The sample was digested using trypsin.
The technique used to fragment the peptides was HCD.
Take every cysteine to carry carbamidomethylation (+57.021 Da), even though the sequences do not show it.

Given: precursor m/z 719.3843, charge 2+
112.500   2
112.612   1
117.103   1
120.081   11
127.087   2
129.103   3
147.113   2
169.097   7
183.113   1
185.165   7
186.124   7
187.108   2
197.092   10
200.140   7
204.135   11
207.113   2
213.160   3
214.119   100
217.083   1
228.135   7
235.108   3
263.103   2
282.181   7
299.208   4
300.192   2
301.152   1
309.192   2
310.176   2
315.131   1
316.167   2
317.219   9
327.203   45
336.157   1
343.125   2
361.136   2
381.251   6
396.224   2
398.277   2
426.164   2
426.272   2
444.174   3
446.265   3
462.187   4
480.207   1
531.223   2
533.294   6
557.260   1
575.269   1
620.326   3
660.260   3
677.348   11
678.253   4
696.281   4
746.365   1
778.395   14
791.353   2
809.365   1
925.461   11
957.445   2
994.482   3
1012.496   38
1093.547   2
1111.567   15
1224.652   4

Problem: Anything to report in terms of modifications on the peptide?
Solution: No reportable modification.

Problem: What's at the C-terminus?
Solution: Lysine, K.

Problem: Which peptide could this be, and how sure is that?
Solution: VNLVSFTGSSEIGK
Confidence: 99%

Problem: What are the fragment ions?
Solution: imm(F) 120.081; y(1)-H2O 129.103; y(1) 147.113; LV-CO internal 185.165; a(2) 186.124; y(2)-NH3 187.108; b(2)-NH3 197.092; NL-CO internal 200.140; y(2) 204.135; SF-CO internal 207.113; LV internal 213.160; b(2) 214.119; SE internal 217.083; NL internal 228.135; SF internal 235.108; a(3) 299.208; y(3)-NH3 300.192; b(3)-H2O 309.192; b(3)-NH3 310.176; y(3) 317.219; b(3) 327.203; SFT internal 336.157; GSSE internal 361.136; a(4) 398.277; b(4) 426.272; y(4) 446.265; y(5) 533.294; y(6) 620.326; y(7) 677.348; y(8) 778.395; y(9) 925.461; y(10)-H2O 994.482; y(10) 1012.496; y(11)-H2O 1093.547; y(11) 1111.567; y(12) 1224.652

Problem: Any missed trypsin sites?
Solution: There are none.

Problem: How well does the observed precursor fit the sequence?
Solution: theoretical_mz=719.3828; error=+2.0 ppm.

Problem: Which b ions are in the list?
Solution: b2, b3 and b4.

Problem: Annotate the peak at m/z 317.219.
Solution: The m/z 317.219 peak is y(3), meaning the last 3 residues (IGK), charge 1+.